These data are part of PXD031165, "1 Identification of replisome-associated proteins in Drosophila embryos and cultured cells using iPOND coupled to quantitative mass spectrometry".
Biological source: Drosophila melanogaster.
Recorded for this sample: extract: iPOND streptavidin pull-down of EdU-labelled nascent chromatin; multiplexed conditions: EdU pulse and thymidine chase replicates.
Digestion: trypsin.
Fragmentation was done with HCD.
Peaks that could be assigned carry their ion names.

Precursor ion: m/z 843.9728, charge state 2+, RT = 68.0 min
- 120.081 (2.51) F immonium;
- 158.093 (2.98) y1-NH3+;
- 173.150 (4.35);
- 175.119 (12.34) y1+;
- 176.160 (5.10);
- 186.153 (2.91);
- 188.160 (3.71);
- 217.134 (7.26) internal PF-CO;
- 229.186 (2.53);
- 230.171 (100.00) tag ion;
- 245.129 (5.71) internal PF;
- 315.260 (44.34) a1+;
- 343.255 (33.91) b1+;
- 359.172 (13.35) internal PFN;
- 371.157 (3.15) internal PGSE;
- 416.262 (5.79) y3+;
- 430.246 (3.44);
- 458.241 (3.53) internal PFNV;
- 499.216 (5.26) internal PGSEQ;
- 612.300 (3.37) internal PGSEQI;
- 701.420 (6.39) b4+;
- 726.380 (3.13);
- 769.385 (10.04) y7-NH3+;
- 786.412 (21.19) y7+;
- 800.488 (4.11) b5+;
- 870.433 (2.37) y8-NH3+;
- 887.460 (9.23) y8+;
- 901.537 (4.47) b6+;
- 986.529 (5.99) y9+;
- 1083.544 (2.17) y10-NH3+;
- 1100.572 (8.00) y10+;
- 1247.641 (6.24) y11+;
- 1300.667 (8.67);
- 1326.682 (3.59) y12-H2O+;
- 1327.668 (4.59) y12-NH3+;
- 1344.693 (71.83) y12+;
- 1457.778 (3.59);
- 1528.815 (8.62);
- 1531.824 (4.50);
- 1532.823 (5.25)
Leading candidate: [+229.1629]-IPFNVTPGSEQIR 0.99
PTMs: a TMT 6/10/11-plex tag on the N-terminus | Calculated mass: 1685.9304 Da | Mass error: +0.4 ppm | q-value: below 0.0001 | Source protein: Aconitate hydratase, mitochondrial (mAcon1, Q9VIE8) | Location: 420-432 | Stretches of unproven order: P7-E10, Q11-I12